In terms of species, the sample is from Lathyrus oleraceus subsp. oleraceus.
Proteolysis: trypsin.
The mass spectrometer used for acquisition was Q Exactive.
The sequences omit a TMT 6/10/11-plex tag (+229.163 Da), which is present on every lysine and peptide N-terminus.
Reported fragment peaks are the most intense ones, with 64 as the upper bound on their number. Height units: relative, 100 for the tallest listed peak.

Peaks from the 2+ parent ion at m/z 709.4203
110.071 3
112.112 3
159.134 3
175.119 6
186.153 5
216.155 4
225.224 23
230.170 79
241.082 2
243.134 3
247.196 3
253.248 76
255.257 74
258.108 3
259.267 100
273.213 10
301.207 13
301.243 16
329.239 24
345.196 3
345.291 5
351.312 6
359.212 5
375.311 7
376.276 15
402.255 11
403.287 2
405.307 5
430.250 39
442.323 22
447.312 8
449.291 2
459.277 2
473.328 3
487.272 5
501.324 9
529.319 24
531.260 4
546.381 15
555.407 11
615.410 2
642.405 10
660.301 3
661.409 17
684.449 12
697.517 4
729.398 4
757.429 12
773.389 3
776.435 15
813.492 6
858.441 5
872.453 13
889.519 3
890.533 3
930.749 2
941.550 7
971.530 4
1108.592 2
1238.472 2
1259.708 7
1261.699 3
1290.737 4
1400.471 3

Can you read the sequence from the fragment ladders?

For precursor m/z 709.4203 and charge 2+: neutral mass 1416.826 Da.

The y series is read from the C-terminus and starts from water plus a proton (19.018):
y1 376.276: +357.258 = K(+229.16)
y2 447.312: +71.036 = A
y3 546.381: +99.069 = V
y4 661.409: +115.028 = D
y5 776.435: +115.026 = D
y6 889.519: +113.084 = L/I
Spacing between the final y ion and MH+: 528.31 = a gap (could be L/I + W, after taking off the terminal +229.16, in either order)

b series, N-terminal residue first, counted from a proton (1.007):
b1 301.207: +300.200 = A with the terminal +229.16
b2 430.250: +129.043 = E
b3 529.319: +99.069 = V
b4 642.405: +113.086 = L/I
b5 757.429: +115.024 = D
b6 872.453: +115.024 = D
b7 971.530: +99.077 = V
From the end of the b ladder to the whole peptide (MH+, less water): 428.29 = a gap (could be A + K(+229.16), in either order)

matched_peptide = AEVIDDVAK; calculated_mass = 1416.823 Da. The ladders do not distinguish L from I.

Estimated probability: 99%
Peak assignments: 230.170 (tag ion), 273.213 (a1), 301.207 (b1), 376.276 (y1), 402.255 (a2), 430.250 (b2), 447.312 (y2), 501.324 (a3), 529.319 (b3), 546.381 (y3), 642.405 (b4), 661.409 (y4), 757.429 (b5), 776.435 (y5), 872.453 (b6), 889.519 (y6), 971.530 (b7)